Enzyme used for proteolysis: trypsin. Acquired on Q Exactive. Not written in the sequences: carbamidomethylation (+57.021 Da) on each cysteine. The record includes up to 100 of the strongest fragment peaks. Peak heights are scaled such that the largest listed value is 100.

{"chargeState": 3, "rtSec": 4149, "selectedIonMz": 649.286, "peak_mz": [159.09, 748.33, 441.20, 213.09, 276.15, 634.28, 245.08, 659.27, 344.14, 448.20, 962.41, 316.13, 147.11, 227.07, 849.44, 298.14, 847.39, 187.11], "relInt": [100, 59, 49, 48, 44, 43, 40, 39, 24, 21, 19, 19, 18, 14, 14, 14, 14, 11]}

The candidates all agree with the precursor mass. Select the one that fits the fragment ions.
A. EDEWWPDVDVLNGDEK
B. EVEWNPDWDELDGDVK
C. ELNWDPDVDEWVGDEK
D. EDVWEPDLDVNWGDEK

Candidate D, EDVWEPDLDVNWGDEK. Per candidate, the matched b and y ions number 4 for A, 1 for B, 3 for C and 10 for D.

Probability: 0.99
Ions assigned:
mz,ion
147.11,y1
159.09,imm(W)
213.09,int. PD
227.07,b2-H2O
245.08,b2
276.15,y2
316.13,int. WE
344.14,b3
441.20,int. PDLD
448.20,y4
634.28,y5
659.27,b5
748.33,y6
847.39,y7
962.41,y8